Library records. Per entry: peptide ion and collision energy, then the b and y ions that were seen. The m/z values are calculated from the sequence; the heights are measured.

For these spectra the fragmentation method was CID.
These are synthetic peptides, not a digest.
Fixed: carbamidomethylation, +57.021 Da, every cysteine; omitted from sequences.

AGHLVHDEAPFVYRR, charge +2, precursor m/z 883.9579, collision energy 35
266.125(64) "b3"|331.220(3) "y2"|365.685(3) "b7²⁺"
379.209(229) "b4"|430.206(2) "b8²⁺"|454.759(4) "y7²⁺"
478.277(388) "b5"|494.283(17) "y3"|514.251(5) "b10²⁺"
519.280(30) "y8²⁺"|576.793(23) "y9²⁺"|593.352(22) "y4"
615.336(192) "b6"|645.323(38) "y10²⁺"|694.857(100) "y11²⁺"
718.852(9) "b13²⁺"|730.363(1000) "b7"|740.420(16) "y5"
751.399(101) "y12²⁺"|796.902(74) "b14²⁺"|819.929(198) "y13²⁺"
837.473(128) "y6"|848.439(85) "y14²⁺"|859.406(396) "b8"
908.510(358) "y7"|930.443(197) "b9"|1027.496(3) "b10"
1037.553(993) "y8"|1152.580(117) "y9"|1174.564(20) "b11"
1273.632(127) "b12"|1289.639(85) "y10"|1388.707(32) "y11"
1436.696(34) "b13"|1501.791(2) "y12"|1592.797(262) "b14"

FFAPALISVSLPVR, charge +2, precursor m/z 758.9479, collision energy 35
274.187(7) "y2"|295.144(212) "b2"|366.181(177) "b3"
371.240(458) "y3"|379.232(2) "y7²⁺"|463.234(22) "b4"
484.324(543) "y4"|492.316(3) "y9²⁺"|534.271(66) "b5"
571.356(526) "y5"|576.361(1000) "y11²⁺"|611.880(624) "y12²⁺"
647.355(388) "b6"|670.425(320) "y6"|685.414(21) "y13²⁺"
760.439(1) "b7"|847.471(125) "b8"|870.541(571) "y8"
946.540(169) "b9"|983.625(154) "y9"|1033.572(271) "b10"
1054.662(59) "y10"|1146.656(122) "b11"|1151.715(793) "y11"
1222.752(186) "y12"|1243.708(9) "b12"|1342.777(26) "b13"
1369.820(7) "y13"

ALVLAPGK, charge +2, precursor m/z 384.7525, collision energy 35
147.113(2) "y1"|185.128(439) "b2"|186.616(1) "y4²⁺"
204.134(3) "y2"|284.197(303) "b3"|292.692(198) "y6²⁺"
301.187(70) "y3"|349.234(26) "y7²⁺"|372.224(220) "y4"
397.281(91) "b4"|468.318(56) "b5"|485.308(501) "y5"
565.371(3) "b6"|584.377(1000) "y6"|622.392(3) "b7"
697.461(5) "y7"

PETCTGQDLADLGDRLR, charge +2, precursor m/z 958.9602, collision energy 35
288.203(48) "y2"|328.150(31) "b3"|444.304(340) "y3"
458.254(4) "y8²⁺"|488.181(51) "b4"|559.331(12) "y4"
572.309(26) "y10²⁺"|589.229(43) "b5"|616.353(26) "y5"
636.339(3) "y11²⁺"|646.250(30) "b6"|664.849(43) "y12²⁺"
715.373(40) "y13²⁺"|729.437(1000) "y6"|774.309(90) "b7"
795.389(38) "y14²⁺"|815.362(23) "b15²⁺"|844.464(56) "y7"
845.912(833) "y15²⁺"|889.336(637) "b8"|910.434(28) "y16²⁺"
915.501(73) "y8"|1002.420(52) "b9"|1028.585(597) "y9"
1073.457(51) "b10"|1143.612(51) "y10"|1188.484(943) "b11"
1271.670(3) "y11"|1301.568(34) "b12"|1328.692(16) "y12"
1358.589(11) "b13"|1429.739(10) "y13"|1473.616(181) "b14"
1629.717(25) "b15"|1742.801(54) "b16"

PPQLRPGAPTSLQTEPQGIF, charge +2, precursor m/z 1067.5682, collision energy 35
323.171(18) "b3"|436.255(49) "b4"|464.250(6) "y4"
508.288(6) "b10²⁺"|551.804(26) "b11²⁺"|561.303(460) "y5"
592.357(254) "b5"|608.346(39) "b12²⁺"|672.375(47) "b13²⁺"
689.409(15) "b6"|690.346(35) "y6"|722.899(34) "b14²⁺"
746.431(43) "b7"|787.420(119) "b15²⁺"|791.393(25) "y7"
817.468(214) "b8"|835.947(58) "b16²⁺"|849.944(31) "y16²⁺"
899.976(217) "b17²⁺"|906.486(38) "y17²⁺"|914.521(24) "b9"
919.452(136) "y8"|928.487(229) "b18²⁺"|1015.568(62) "b10"
1019.042(91) "y19²⁺"|1032.536(47) "y9"|1102.600(24) "b11"
1119.568(21) "y10"|1215.684(141) "b12"|1220.616(1) "y11"
1317.668(84) "y12"|1343.743(184) "b13"|1388.706(14) "y13"
1444.791(72) "b14"|1445.727(50) "y14"|1542.780(188) "y15"
1573.833(1000) "b15"|1670.886(14) "b16"|1698.881(64) "y16"
1811.965(28) "y17"|1940.024(11) "y18"

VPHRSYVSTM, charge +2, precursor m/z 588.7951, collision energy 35
197.128(9) "b2"|251.106(52) "y2"|289.164(1) "b5²⁺"
334.187(16) "b3"|338.138(39) "y3"|370.696(13) "b6²⁺"
420.230(40) "b7²⁺"|422.205(5) "y7²⁺"|437.206(13) "y4"
463.746(42) "b8²⁺"|490.735(1000) "y8²⁺"|514.270(199) "b9²⁺"
539.261(337) "y9²⁺"|577.320(13) "b5"|600.270(4) "y5"
687.302(7) "y6"|740.384(70) "b6"|839.452(196) "b7"
843.403(28) "y7"|926.484(30) "b8"|980.462(59) "y8"
1027.532(14) "b9"|1077.515(5) "y9"

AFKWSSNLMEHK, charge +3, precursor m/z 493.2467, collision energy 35
147.113(13) "y1"|174.108(3) "b3²⁺"|207.111(13) "y3²⁺"
219.113(139) "b2"|267.147(25) "b4²⁺"|272.631(31) "y4²⁺"
284.172(87) "y2"|329.173(104) "y5²⁺"|347.208(57) "b3"
354.179(17) "b6²⁺"|386.195(137) "y6²⁺"|411.201(100) "b7²⁺"
413.214(147) "y3"|429.711(73) "y7²⁺"|467.743(94) "b8²⁺"
473.227(147) "y8²⁺"|533.263(126) "b9²⁺"|533.287(126) "b4"
544.255(698) "y4"|566.266(789) "y9²⁺"|597.784(72) "b10²⁺"
620.319(80) "b5"|630.314(1000) "y10²⁺"|657.339(289) "y5"
666.314(86) "b11²⁺"|703.848(250) "y11²⁺"|707.351(66) "b6"
771.382(79) "y6"|821.394(156) "b7"|858.414(35) "y7"
934.478(63) "b8"|945.446(22) "y8"|1065.519(4) "b9"
1131.525(25) "y9"|1194.561(18) "b10"

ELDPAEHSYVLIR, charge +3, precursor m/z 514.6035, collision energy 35
175.119(13) "y1"|201.147(31) "y3²⁺"|243.134(19) "b2"
250.681(155) "y4²⁺"|288.203(147) "y2"|332.213(8) "y5²⁺"
358.161(12) "b3"|375.729(6) "y6²⁺"|401.287(501) "y3"
440.196(4) "b8²⁺"|444.259(94) "y7²⁺"|455.214(2) "b4"
500.355(648) "y4"|521.727(9) "b9²⁺"|526.251(6) "b5"
544.298(139) "y9²⁺"|571.262(10) "b10²⁺"|592.825(1000) "y10²⁺"
650.338(438) "y11²⁺"|655.293(4) "b6"|663.419(18) "y5"
684.346(3) "b12²⁺"|706.880(6) "y12²⁺"|750.451(14) "y6"
792.352(1) "b7"|879.384(1) "b8"|887.510(1) "y7"
1016.552(1) "y8"|1042.448(1) "b9"|1141.516(1) "b10"

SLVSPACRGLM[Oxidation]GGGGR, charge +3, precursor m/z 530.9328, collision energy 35
175.119(3) "y1"|201.123(136) "b2"|202.106(10) "y5²⁺"
232.140(1) "y2"|275.624(8) "y6²⁺"|289.162(7) "y3"
300.192(112) "b3"|332.166(4) "y7²⁺"|346.183(6) "y4"
360.677(4) "y8²⁺"|387.224(106) "b4"|403.205(29) "y5"
436.226(6) "b8²⁺"|438.727(22) "y9²⁺"|464.737(410) "b9²⁺"
484.277(10) "b5"|518.742(65) "y10²⁺"|550.240(23) "y6"
554.261(28) "y11²⁺"|555.314(11) "b6"|594.797(47) "b11²⁺"
602.787(792) "y12²⁺"|623.308(17) "b12²⁺"|646.303(817) "y13²⁺"
651.818(17) "b13²⁺"|663.324(12) "y7"|680.329(21) "b14²⁺"
695.838(1000) "y14²⁺"|708.840(6) "b15²⁺"|715.344(29) "b7"
720.346(4) "y8"|752.380(2) "y15²⁺"|871.445(1) "b8"
876.447(3) "y9"|928.467(1) "b9"|1036.478(1) "y10"
1041.551(1) "b10"|1204.567(1) "y12"

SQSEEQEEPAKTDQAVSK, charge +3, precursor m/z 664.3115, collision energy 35
202.629(1) "y4²⁺"|216.098(320) "b2"|234.145(18) "y2"
303.130(41) "b3"|333.213(10) "y3"|374.695(1) "y7²⁺"
404.250(11) "y4"|432.173(24) "b4"|438.743(37) "y8²⁺"
474.261(10) "y9²⁺"|522.788(317) "y10²⁺"|532.309(71) "y5"
561.215(31) "b5"|587.309(331) "y11²⁺"|622.276(3) "b11²⁺"
647.336(226) "y6"|651.830(88) "y12²⁺"|672.799(3) "b12²⁺"
689.274(14) "b6"|715.860(304) "y13²⁺"|730.313(24) "b13²⁺"
748.384(68) "y7"|780.381(542) "y14²⁺"|794.342(4) "b14²⁺"
818.316(57) "b7"|829.861(7) "b15²⁺"|844.902(1000) "y15²⁺"
876.479(13) "y8"|879.395(729) "b16²⁺"|922.911(5) "b17²⁺"
947.359(50) "b8"|947.516(50) "y9"|952.448(2) "y17²⁺"
1044.412(33) "b9"|1044.568(33) "y10"|1115.449(12) "b10"
1173.611(8) "y11"|1243.544(1) "b11"